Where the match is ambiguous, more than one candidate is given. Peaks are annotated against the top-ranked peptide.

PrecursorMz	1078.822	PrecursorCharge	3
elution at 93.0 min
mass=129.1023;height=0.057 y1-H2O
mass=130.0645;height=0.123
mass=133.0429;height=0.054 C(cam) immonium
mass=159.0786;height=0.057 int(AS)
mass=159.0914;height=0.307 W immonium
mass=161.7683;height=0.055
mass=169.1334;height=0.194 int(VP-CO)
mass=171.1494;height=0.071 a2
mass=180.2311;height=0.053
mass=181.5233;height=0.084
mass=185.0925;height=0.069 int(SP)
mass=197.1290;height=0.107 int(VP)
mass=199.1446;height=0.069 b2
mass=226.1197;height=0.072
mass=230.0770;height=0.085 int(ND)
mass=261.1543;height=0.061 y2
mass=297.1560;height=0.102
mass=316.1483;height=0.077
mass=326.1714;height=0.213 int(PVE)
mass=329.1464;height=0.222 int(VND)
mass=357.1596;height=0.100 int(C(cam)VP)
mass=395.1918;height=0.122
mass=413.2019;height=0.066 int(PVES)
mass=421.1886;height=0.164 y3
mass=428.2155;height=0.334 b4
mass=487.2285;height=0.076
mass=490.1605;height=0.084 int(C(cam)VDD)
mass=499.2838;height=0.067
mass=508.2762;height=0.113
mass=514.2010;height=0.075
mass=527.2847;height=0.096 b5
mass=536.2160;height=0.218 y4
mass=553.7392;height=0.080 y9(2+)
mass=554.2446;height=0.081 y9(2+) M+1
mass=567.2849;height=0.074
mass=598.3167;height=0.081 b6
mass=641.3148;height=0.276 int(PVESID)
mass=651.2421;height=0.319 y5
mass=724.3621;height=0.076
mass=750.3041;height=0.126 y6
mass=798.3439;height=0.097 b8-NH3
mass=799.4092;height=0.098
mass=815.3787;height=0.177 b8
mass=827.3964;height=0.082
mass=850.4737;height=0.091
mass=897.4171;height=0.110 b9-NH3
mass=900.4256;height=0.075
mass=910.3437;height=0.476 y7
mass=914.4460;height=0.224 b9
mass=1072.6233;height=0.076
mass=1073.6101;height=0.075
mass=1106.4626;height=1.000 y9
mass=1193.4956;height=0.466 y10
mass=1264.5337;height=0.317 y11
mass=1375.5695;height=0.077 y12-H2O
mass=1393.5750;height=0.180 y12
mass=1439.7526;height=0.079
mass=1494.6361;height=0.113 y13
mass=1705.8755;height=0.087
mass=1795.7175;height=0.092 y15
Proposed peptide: VVNDVAGC(cam)VPVESIDWTEASPVC(cam)VDDC(cam)NK (high)
Modified residues: carbamidomethylation on C8, carbamidomethylation on C23 and carbamidomethylation on C27
Formula: C135H212N36O50S3
Matched intensity: 79%
Cleavages seen: 18 of 28
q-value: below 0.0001
Source protein: Cysteine repeat modular protein A (TGRH88_069420, A0A7J6K144)
Location: 513-541
Observed mass: 3233.444 Da
Residues whose order the peaks leave open: N3-D4, G7-C8, P10-I14, D15-W16, P21-V22, N28-K29

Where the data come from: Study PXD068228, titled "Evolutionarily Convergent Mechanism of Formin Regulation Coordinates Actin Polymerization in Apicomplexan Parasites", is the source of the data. Sample from Toxoplasma gondii ME49. Sample conditions: strain: ME49; extract: in-gel tryptic digest. The digestion used trypsin. The mass spectrometer was Orbitrap Eclipse.